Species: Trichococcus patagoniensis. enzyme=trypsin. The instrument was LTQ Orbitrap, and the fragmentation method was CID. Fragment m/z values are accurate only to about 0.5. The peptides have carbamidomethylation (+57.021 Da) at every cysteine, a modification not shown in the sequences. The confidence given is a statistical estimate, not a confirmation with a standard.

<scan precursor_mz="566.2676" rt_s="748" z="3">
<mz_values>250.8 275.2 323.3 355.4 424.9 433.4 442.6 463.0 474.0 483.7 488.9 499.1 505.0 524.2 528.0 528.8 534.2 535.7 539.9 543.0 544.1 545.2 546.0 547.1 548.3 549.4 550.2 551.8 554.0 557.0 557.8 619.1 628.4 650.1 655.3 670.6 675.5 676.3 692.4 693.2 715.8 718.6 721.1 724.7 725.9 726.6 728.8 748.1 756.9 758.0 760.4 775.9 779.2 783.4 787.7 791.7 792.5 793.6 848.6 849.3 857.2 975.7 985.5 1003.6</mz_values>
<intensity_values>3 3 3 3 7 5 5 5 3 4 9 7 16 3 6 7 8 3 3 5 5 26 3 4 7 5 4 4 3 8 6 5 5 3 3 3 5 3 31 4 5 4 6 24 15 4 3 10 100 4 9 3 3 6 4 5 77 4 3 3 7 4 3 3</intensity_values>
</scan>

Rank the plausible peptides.
IAEM[Oxidation]M[Oxidation]LQGKTEEER [0.99]

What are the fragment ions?
y8++ 488.9, y12+++ 505.0, y9++ or y4-NH3 545.2, y11++ 692.4, y12-H2O++ 748.1, y12++ 756.9, y13++ 792.5, b7 849.3

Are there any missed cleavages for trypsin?
1 in total, after K9.

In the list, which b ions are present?
b7.

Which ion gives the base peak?
m/z 756.9 is assigned as y12++, that is, the last 12 residues (EMMLQGKTEEER), charge 2+.